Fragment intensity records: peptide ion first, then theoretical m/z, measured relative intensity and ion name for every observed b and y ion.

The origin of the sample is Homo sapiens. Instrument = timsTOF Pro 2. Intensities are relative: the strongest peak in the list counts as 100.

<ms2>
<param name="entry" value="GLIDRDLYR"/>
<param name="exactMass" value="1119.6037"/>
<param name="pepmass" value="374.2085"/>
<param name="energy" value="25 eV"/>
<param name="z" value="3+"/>
<masses>419.214 451.266 475.756 566.293 670.352</masses>
<heights>91 60 100 75 47</heights>
<ion>"y6++" "y3" "y7++" "y4" "b6"</ion>
</ms2>

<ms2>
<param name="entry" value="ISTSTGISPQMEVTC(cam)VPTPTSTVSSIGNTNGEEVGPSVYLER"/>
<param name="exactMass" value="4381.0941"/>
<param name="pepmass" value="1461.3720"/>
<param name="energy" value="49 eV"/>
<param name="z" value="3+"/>
<masses>417.246 580.309 660.356 679.377 747.388 775.378 863.462 920.484 972.500 1019.552 1054.019 1148.059 1346.159 1395.693 1526.232 1691.798</masses>
<heights>73 63 82 49 56 61 46 52 55 43 8 35 66 71 100 18</heights>
<ion>"y3" "y4" "b7" "y5" "b8" "y14++" "y7" "y8" "b10" "y9" "y20++" "y22++" "y26++" "y27++" "y29++" "b16"</ion>
</ms2>

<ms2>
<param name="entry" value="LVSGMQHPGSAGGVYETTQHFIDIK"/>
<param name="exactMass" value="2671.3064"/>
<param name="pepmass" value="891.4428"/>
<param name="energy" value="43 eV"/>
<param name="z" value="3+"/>
<masses>213.160 260.197 357.213 375.224 377.189 488.254 488.308 551.798 561.772 590.282 616.312 616.320 635.376 639.817 697.851 721.348 747.385 753.371 772.435 775.896 785.870 804.407 836.393 839.925 850.424 883.441 900.494 907.445 911.952 950.947 960.479 994.477 1001.541 1019.476 1029.008 1065.515 1093.010 1093.037 1102.589 1122.536 1149.552 1158.557 1179.557 1187.068 1207.066 1230.584 1231.632 1263.608 1278.626 1280.118 1394.695 1493.763 1570.732</masses>
<heights>18 30 19 31 18 37 42 18 39 24 63 32 20 66 23 38 24 82 99 19 26 23 37 36 25 21 39 32 30 29 100 3 13 29 27 28 50 20 12 14 37 49 6 35 78 53 6 18 14 22 12 11 17</heights>
<ion>"b2" "y2" "b4" "y3" "b7++" "b5" "y4" "y9++" "b12++" "b13++" "b6" "y10++" "y5" "b14++" "y11++" "b15++" "y12++" "b7" "y6" "y13++" "b16++" "y14++" "b17++" "y15++" "b8" "y16++" "y7" "b9" "y17++" "b19++" "y18++" "b10" "y8" "b20++" "y19++" "b11" "b21++" "y20++" "y9" "b12" "b22++" "y21++" "b13" "y22++" "b23++" "y23++" "y10" "b24++" "b14" "y24++" "y11" "y12" "b16"</ion>
</ms2>

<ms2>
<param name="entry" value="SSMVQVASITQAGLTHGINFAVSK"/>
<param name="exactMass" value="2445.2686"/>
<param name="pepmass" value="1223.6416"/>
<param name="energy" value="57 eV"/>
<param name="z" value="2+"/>
<masses>665.362 703.344 1004.508 1186.658 1373.709 1543.823</masses>
<heights>61 100 59 40 37 26</heights>
<ion>"y6" "b7" "b10" "y11" "b14" "y15"</ion>
</ms2>

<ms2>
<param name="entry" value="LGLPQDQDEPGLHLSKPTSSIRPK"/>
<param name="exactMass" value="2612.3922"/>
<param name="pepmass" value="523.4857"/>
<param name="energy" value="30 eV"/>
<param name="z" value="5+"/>
<masses>284.197 381.250 400.267 443.261 509.308 550.825 600.383 607.367 624.335 675.896 687.415 732.438 752.394 760.949 788.462 809.475 867.421 885.515 931.510 996.463 1013.610 1053.053 1100.642 1117.082 1213.726 1350.785</masses>
<heights>79 74 38 89 26 33 68 70 29 58 100 62 37 24 79 81 53 65 48 55 42 47 31 40 43 38</heights>
<ion>"b3" "b4" "y3" "y8++" "b5" "y10++" "y5" "y11++" "b6" "y12++" "y6" "y13++" "b7" "y14++" "y7" "y15++" "b8" "y8" "y17++" "b9" "y9" "y19++" "y10" "y20++" "y11" "y12"</ion>
</ms2>

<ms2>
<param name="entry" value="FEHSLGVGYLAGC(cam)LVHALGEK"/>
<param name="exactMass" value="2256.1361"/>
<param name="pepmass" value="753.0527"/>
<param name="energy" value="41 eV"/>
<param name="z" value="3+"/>
<masses>333.177 495.738 501.209 517.298 542.284 552.280 614.293 654.357 671.315 744.387 753.425 770.383 827.405 866.509 990.468 1026.540 1083.562 1154.599 1174.589</masses>
<heights>40 42 40 28 30 27 40 12 33 100 27 32 31 24 25 41 10 21 31</heights>
<ion>"y3" "b9++" "b4" "y5" "y10++" "b10++" "b5" "y6" "b6" "y14++" "y7" "b7" "b8" "y8" "b9" "y9" "y10" "y11" "b11"</ion>
</ms2>

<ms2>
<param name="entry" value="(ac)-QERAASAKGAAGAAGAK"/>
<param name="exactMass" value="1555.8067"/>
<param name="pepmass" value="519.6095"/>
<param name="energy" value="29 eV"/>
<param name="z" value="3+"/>
<masses>346.208 417.246 456.220 471.244 506.762 542.281 570.791 606.310 670.339 685.326 756.363 941.480 1012.517 1083.554 1211.613</masses>
<heights>50 44 76 44 69 64 64 65 100 54 61 47 67 35 47</heights>
<ion>"y4" "y5" "b3" "b9++" "b10++" "b11++" "b12++" "b13++" "b15++" "b6" "b7" "b9" "b10" "b11" "b13"</ion>
</ms2>

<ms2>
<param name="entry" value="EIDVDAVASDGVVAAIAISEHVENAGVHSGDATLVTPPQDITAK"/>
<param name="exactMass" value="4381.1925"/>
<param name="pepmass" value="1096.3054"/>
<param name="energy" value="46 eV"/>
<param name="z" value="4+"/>
<masses>243.134 319.198 358.161 432.282 457.229 572.256 643.293 742.362 772.420 813.399 869.473 875.952 900.431 970.520 1015.458 1046.537 1069.589 1072.479 1111.058 1171.548 1229.122 1270.616 1337.159 1354.758 1393.701 1429.220 1485.762</masses>
<heights>62 40 64 35 55 46 100 79 28 31 19 48 23 37 56 31 33 42 50 20 56 26 63 13 67 77 35</heights>
<ion>"b2" "y3" "b3" "y4" "b4" "b5" "b6" "b7" "y7" "b8" "y8" "y17++" "b9" "y9" "b10" "y21++" "y10" "b11" "y22++" "b12" "y24++" "b13" "y26++" "y13" "y27++" "y28++" "y29++"</ion>
</ms2>

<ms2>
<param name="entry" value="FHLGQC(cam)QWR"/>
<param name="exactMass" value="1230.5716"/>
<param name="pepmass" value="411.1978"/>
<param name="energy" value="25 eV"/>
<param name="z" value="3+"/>
<masses>285.135 361.198 372.168 398.219 455.240 489.257 542.759 583.299 649.287 743.329 777.346 834.368</masses>
<heights>100 85 48 59 70 86 88 41 87 65 10 65</heights>
<ion>"b2" "y2" "b6++" "b3" "b4" "y3" "y8++" "b5" "y4" "b6" "y5" "y6"</ion>
</ms2>